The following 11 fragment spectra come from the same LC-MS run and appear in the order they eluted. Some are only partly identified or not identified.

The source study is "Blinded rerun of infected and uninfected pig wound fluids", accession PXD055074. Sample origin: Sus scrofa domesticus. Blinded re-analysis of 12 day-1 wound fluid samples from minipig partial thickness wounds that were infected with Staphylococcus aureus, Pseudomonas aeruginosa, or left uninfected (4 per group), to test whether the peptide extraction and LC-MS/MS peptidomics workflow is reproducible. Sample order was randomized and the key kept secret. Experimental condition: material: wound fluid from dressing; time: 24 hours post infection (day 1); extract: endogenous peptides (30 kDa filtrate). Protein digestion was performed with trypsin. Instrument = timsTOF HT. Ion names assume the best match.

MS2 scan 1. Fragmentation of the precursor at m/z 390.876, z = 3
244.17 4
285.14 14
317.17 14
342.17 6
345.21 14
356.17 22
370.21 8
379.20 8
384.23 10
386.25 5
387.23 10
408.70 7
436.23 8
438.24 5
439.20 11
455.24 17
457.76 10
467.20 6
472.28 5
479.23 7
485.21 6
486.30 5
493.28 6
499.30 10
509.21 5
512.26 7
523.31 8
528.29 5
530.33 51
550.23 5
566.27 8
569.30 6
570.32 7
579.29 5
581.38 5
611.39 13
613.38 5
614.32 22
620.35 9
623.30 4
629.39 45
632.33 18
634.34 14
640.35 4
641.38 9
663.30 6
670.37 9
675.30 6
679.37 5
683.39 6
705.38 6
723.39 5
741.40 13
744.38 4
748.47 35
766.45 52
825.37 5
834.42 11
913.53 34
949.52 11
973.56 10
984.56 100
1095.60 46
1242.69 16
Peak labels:
y2 +PK: 244.17
y3 +T: 345.21
y5 +GK: 530.33
y6 +V: 629.39
y7 +H: 766.45
y8 +F: 913.53
y9 +A: 984.56
y6-H2O: 611.39
y10-H2O: 1095.60
b6-H2O: 623.30
b9-H2O++: 455.24
internal GKTP: 384.23
Best hit: GEAFHVGKTPK 0.99
Modifications: none
Formula: C53H83N15O15
Monoisotopic mass: 1169.6193 Da
Precursor neutral mass: 1169.606 Da

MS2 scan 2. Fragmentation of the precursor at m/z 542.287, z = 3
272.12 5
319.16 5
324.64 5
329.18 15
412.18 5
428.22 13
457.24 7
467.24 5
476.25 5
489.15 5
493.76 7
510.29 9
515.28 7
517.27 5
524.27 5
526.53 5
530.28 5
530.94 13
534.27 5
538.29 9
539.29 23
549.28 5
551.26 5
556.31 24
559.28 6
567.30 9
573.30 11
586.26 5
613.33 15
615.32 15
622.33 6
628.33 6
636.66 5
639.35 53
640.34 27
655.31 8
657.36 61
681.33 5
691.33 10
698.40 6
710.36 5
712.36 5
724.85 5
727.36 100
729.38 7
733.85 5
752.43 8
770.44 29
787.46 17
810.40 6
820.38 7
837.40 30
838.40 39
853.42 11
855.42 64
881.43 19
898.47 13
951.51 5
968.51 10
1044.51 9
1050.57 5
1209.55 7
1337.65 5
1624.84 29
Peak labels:
y5: 539.29
y6 +T: 640.34
y7 +S: 727.36
y8 +Q: 855.42
y8++: 428.22
y9 +I: 968.51
b5: 457.24
b6 +V: 556.31
b7 +T: 657.36
b7++: 329.18
b8 +I: 770.44
y8-H2O: 837.40
y8-NH3: 838.40
y9-NH3++: 476.25
b6-H2O: 538.29
b7-H2O: 639.35
b8-H2O: 752.43
parent: 1624.84
Best hit: GKAAEVTIQSTGTFSK 0.90
Modifications: none
Formula: C70H117N19O25
Monoisotopic mass: 1623.8468 Da
Precursor neutral mass: 1623.839 Da

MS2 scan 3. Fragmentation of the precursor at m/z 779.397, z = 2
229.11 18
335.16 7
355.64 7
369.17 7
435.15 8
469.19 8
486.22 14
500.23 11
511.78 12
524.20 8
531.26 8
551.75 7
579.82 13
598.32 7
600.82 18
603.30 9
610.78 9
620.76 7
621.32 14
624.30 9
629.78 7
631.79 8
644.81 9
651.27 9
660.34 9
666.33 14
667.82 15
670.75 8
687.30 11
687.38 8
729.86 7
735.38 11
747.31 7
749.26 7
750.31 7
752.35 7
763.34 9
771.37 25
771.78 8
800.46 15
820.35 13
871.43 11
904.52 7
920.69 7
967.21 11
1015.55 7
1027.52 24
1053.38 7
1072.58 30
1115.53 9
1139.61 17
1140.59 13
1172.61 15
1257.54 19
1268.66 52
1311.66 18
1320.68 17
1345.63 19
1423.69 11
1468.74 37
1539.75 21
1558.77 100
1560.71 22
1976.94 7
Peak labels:
y6: 687.38
y7 +L: 800.46
y9 +SQ: 1015.55
y10 +G: 1072.58
y11++ +Q: 600.82
y13++ +EE: 729.86
b4: 486.22
b9: 1027.52
b10 +L: 1140.59
b11 +Q: 1268.66
b13 +AE: 1468.74
y12-H2O: 1311.66
b4-NH3: 469.19
Best hit: VEEQGSQLRLQAEA 0.99
Modifications: none
Formula: C64H108N20O25
Monoisotopic mass: 1556.7794 Da
Precursor neutral mass: 1556.779 Da

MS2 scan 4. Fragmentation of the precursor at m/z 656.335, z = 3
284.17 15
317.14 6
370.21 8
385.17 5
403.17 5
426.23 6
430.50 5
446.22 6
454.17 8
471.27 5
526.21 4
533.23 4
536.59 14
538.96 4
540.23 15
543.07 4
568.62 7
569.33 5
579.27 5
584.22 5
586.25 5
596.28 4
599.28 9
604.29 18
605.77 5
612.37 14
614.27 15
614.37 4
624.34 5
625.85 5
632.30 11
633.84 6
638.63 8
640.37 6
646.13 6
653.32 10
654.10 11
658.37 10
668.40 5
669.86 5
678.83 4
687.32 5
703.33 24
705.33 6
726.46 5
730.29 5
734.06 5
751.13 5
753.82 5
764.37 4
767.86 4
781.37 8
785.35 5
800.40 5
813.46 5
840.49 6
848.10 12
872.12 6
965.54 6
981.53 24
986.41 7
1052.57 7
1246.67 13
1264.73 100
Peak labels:
y3 +PPA: 284.17
y6 +SKL: 612.37
y8 +DI: 840.49
y9++ +T: 471.27
b6: 533.23
b7 +V: 632.30
b8 +A: 703.33
b9 +P: 800.40
y10-H2O: 1052.57
y12-H2O: 1246.67
y12-NH3++: 624.34
b7-H2O: 614.27
Best hit: SAASSEVAPPETDISKLPPA 0.90
Modifications: none
Formula: C85H139N21O32
Monoisotopic mass: 1965.9895 Da
Precursor neutral mass: 1965.983 Da

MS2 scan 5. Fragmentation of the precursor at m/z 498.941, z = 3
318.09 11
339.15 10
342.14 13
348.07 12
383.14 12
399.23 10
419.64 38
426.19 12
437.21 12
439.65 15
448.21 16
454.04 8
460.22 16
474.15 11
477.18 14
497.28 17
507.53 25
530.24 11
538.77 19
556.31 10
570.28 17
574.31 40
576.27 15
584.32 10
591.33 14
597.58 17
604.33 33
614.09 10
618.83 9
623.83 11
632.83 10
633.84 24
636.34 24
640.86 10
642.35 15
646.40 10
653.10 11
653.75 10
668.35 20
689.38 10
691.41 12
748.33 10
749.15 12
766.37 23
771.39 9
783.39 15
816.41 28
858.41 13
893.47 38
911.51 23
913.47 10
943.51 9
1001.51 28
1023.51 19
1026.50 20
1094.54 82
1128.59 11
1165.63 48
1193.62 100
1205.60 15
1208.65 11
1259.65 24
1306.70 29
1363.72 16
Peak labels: -
Best hit: none found
Precursor neutral mass: 1493.801 Da

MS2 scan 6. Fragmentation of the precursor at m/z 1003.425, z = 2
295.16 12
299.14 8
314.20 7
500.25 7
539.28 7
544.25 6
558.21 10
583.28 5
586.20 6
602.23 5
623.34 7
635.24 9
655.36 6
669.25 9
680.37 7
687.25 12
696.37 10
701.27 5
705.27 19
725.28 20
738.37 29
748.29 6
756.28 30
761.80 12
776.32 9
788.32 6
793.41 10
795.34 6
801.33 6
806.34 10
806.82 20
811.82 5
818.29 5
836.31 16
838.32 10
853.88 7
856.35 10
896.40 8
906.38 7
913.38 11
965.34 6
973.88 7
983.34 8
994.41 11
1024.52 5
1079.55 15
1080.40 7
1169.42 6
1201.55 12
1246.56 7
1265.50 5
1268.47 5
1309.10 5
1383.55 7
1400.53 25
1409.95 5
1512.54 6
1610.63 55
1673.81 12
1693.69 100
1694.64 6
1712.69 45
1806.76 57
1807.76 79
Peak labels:
y5: 623.34
y6 +D: 738.37
b8: 705.27
b9 +M: 836.31
b10 +M(ox): 983.34
b12 +EG: 1169.42
b13 +V: 1268.47
b16 +DQV: 1610.63
b7-H2O: 558.21
b8-H2O: 687.25
b9-H2O: 818.29
b10-H2O: 965.34
b17-H2O: 1693.69
b17-NH3: 1694.64
b18-H2O: 1806.76
b18-NH3: 1807.76
parent-H2O++: 994.41
Best hit: SASGESGEMM(ox)EGVDQVTLY 0.90
Modifications: oxidation on M10
Formula: C81H128N20O35S2
Monoisotopic mass: 2004.8292 Da
Precursor neutral mass: 2004.835 Da

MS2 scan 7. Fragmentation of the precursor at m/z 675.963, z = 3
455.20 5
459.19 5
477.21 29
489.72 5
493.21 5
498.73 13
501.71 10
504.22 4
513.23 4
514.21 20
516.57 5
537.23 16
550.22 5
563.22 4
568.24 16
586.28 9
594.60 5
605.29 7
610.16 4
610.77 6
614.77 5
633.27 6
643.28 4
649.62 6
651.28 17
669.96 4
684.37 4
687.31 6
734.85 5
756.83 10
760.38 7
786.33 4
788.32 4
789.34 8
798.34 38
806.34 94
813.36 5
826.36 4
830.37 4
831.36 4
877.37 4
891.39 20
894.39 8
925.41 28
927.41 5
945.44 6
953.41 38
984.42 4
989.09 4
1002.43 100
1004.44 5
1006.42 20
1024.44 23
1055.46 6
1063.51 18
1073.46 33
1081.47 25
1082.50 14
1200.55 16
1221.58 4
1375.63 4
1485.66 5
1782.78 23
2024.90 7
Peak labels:
y5: 514.21
y6 +H: 651.28
y7 +F: 798.34
y9 +GF: 1002.43
y9++: 501.71
y10 +A: 1073.46
y10++: 537.23
y11++ +F: 610.77
y18++: 894.39
b9: 806.34
b10 +F: 953.41
b10++: 477.21
b11 +A: 1024.44
b12 +G: 1081.47
b13++ +F: 614.77
b14 +F: 1375.63
b15++ +H: 756.83
b18++ +PDG: 891.39
y6-H2O: 633.27
y8-H2O: 927.41
y9-H2O: 984.42
y10-H2O: 1055.46
b7-H2O: 586.28
b9-H2O: 788.32
b11-H2O: 1006.42
parent-H2O+++: 669.96
Best hit: THPGGPGSDFAGFFHPDGPE 0.90
Modifications: none
Formula: C92H120N24O29
Monoisotopic mass: 2024.8653 Da
Precursor neutral mass: 2024.867 Da

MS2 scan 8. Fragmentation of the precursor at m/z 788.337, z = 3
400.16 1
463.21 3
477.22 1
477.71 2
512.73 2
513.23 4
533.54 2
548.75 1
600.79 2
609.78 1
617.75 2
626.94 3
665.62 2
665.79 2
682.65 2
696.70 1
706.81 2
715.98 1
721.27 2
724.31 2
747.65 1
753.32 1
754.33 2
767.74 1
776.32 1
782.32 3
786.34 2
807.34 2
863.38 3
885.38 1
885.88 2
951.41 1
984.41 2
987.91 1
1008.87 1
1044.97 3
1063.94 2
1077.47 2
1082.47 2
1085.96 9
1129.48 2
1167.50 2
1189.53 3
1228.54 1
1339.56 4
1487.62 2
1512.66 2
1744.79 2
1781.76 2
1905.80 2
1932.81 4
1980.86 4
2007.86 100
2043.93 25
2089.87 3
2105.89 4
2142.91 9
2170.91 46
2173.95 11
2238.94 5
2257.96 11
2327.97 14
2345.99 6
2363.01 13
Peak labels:
y12: 1339.56
b10++: 477.22
b11++ +A: 512.73
b13 +GF: 1228.54
b15 +FH: 1512.66
b18 +PDG: 1781.76
b20 +PE: 2007.86
b21 +Y: 2170.91
b21++: 1085.96
b22 +S: 2257.96
b22++: 1129.48
parent: 2363.01
Best hit: THPGGPGSDFAGFFHPDGPEYSS 0.75
Precursor neutral mass: 2361.989 Da

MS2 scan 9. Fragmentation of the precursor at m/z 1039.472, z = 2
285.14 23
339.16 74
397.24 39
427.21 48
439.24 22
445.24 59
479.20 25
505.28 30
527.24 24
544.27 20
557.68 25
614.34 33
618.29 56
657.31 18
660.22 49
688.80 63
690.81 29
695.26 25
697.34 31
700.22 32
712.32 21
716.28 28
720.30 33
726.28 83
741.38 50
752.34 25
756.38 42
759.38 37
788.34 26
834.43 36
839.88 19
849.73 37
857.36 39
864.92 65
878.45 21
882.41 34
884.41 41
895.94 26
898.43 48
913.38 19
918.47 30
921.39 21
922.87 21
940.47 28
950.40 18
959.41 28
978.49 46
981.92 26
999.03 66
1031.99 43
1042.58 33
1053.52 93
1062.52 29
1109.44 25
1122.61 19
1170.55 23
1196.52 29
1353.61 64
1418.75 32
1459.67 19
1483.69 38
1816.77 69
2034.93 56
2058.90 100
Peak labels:
b5: 527.24
b10: 1053.52
b13 +DGQ: 1353.61
Best hit: LPSDNQDLGLDGQEDDFTV 0.55
Precursor neutral mass: 2076.929 Da

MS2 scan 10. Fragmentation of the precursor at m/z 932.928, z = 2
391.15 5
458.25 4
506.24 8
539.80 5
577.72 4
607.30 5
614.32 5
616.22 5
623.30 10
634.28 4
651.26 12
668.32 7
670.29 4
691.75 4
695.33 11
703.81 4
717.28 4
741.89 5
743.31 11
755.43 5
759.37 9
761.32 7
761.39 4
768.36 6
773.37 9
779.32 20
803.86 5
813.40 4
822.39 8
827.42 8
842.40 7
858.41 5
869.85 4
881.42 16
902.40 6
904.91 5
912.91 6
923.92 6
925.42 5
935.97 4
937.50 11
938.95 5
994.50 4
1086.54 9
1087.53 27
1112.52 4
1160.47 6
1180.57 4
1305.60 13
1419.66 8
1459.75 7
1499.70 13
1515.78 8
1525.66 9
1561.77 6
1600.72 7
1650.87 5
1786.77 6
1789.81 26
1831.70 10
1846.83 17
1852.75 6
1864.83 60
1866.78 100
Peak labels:
y6: 695.33
y7 +F: 842.40
y9 +PF: 1086.54
b6: 651.26
b7 +Q: 779.32
b15: 1789.81
b7-H2O: 761.32
parent-H2O++: 923.92
parent: 1864.83
Best hit: TTADDFQPFFNEKTFG 0.75
Precursor neutral mass: 1863.841 Da

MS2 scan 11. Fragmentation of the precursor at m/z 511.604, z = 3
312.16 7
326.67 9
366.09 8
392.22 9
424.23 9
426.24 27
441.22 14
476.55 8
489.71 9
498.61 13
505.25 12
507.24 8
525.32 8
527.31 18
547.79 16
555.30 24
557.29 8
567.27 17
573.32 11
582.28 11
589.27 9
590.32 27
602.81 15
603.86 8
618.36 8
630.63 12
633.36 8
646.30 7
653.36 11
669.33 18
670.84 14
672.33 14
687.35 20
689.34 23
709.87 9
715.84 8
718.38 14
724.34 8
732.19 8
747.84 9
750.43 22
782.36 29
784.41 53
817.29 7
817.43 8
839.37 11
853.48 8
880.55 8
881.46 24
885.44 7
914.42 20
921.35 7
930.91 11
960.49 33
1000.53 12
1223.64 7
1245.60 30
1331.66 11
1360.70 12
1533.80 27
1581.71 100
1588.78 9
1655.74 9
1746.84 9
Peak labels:
y4: 426.24
y5 +F: 573.32
y6 +N: 687.35
y7 +P: 784.41
y8 +P: 881.46
y13++: 718.38
b5: 555.30
b9: 960.49
b11++ +FP: 602.81
y3-NH3: 312.16
y13-NH3++: 709.87
b13-H2O++: 670.84
Best hit: PGPRFPPPNFPGPR 0.99
Modifications: none
Formula: C73H105N21O16
Monoisotopic mass: 1531.8048 Da
Precursor neutral mass: 1531.790 Da